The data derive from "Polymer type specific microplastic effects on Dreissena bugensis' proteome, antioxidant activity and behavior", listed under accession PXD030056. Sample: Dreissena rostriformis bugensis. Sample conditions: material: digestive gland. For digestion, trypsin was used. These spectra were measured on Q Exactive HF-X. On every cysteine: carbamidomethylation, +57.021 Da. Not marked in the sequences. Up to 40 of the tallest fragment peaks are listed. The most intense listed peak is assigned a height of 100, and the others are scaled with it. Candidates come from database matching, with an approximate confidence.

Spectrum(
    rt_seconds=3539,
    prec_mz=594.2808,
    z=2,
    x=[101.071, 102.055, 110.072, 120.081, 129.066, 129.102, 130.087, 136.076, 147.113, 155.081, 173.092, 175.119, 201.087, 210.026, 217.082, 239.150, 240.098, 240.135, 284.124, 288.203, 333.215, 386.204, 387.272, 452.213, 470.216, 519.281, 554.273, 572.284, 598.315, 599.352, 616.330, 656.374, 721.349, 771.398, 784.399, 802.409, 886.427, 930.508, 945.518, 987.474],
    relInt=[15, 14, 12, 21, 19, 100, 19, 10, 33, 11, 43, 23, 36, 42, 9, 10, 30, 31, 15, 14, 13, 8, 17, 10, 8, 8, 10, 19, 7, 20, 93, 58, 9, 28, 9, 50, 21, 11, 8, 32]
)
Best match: AETDDGPDVLR
Assignment confidence: 0.99
Modifications: none
Elemental formula: C48H78N14O21
Precursor error: +0.4 ppm
Matched intensity: 35%
Backbone bonds with an ion: 8 of 10
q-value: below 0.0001
Peak identities: y6 = 656.374 | a2 = 173.092 | b2 = 201.087 | y9 = 987.474 | y7 = 771.398 | y1 = 175.119 | y8 = 886.427 | y5 = 599.352 | y3 = 387.272 | b3-H2O = 284.124 | y2 = 288.203 | imm. E = 102.055 | y7^2+ = 386.204